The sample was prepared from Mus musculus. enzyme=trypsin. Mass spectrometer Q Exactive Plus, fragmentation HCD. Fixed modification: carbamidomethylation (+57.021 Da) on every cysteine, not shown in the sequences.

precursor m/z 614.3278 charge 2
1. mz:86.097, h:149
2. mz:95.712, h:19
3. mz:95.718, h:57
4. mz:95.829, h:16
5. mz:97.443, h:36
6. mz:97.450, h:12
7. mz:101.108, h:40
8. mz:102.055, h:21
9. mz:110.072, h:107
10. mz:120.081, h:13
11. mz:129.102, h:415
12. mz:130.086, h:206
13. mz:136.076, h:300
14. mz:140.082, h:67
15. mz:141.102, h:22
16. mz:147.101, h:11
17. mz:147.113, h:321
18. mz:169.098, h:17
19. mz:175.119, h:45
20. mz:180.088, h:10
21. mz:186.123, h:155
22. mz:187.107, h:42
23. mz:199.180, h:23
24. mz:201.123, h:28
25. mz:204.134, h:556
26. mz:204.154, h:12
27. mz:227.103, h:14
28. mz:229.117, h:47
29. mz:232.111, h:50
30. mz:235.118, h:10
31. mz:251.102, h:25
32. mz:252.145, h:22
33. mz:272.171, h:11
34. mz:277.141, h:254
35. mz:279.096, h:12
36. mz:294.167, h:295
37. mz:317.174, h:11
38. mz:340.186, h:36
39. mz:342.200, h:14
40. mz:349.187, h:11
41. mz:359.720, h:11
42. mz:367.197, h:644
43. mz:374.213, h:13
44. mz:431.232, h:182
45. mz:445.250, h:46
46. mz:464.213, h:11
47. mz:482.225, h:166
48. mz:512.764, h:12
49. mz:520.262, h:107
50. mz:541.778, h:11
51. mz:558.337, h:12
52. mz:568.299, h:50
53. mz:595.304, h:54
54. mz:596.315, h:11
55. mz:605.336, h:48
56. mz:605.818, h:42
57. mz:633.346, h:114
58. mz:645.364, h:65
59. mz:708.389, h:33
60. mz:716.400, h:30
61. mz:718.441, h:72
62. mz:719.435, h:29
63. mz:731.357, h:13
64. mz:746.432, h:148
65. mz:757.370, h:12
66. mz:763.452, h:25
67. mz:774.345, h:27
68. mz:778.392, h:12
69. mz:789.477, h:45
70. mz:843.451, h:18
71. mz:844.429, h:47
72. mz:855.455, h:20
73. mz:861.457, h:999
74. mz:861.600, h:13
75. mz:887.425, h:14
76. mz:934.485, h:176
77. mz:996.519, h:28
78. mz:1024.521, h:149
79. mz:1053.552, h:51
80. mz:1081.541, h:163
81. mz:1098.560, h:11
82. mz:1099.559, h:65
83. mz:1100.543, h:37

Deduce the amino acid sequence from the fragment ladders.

The precursor sits at m/z 614.3278 with charge 2+, so the neutral mass is 1226.641 Da.

y ions in order from the C-terminus, measured from water plus a proton (19.018):
y1 147.113: +128.095 = K
y2 204.134: +57.021 = G
y3 367.197: +163.063 = Y
y4 482.225: +115.028 = D
y5 595.304: +113.079 = L/I
y6 708.389: +113.085 = L/I
y8 934.485: +226.096 = a gap that may be E + P (this step gives no order)
From the final y ion to the whole peptide (MH+): 293.16 = a gap that may be H + R (this step gives no order)

The b ladder begins at 1.007 (a proton) and is read from the N-terminus:
b2 294.167: +293.160 = a gap that may be H + R (this step gives no order)
b4 520.262: +226.095 = a gap that may be E + P (this step gives no order)
b5 633.346: +113.084 = L/I
b6 746.432: +113.086 = L/I
b7 861.457: +115.025 = D
b8 1024.521: +163.064 = Y
b9 1081.541: +57.020 = G
Remaining mass between the last b ion and MH+ - H2O: 128.10 = K

That gives [293.160 Da][226.095 Da]LLDYGK; these steps do not settle the rest. Read L as L or I.

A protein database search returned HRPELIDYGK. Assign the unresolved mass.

- HR: calculated 293.160, observed 293.160
- PE: calculated 226.095, observed 226.095
Whole peptide: calculated 1226.641 Da, measured 1226.641.

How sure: 99%
Ion assignments: 86.097: immonium L/I | 101.108: immonium K | 102.055: immonium E | 110.072: immonium H | 129.102: y1-H2O | 130.086: y1-NH3 | 136.076: immonium Y | 147.113: y1 | 186.123: y2-H2O | 187.107: y2-NH3 | 201.123: ID-CO internal | 204.134: y2 | 227.103: PE internal | 229.117: ID internal | 251.102: DY-CO internal | 277.141: b2-NH3 | 279.096: DY internal | 294.167: b2 | 317.174: b5 2+ | 340.186: PEL internal | 342.200: LID internal | 349.187: y3-H2O | 367.197: y3 | 431.232: b7 2+ | 464.213: y4-H2O | 482.225: y4 | 512.764: b8 2+ | 520.262: b4 | 568.299: PELID internal | 595.304: y5 | 605.818: p-NH3 2+ | 633.346: b5 | 708.389: y6 | 731.357: PELIDY internal | 746.432: b6 | 843.451: b7-H2O | 844.429: b7-NH3 | 861.457: b7 | 934.485: y8 | 996.519: a8 | 1024.521: b8 | 1053.552: a9 | 1081.541: b9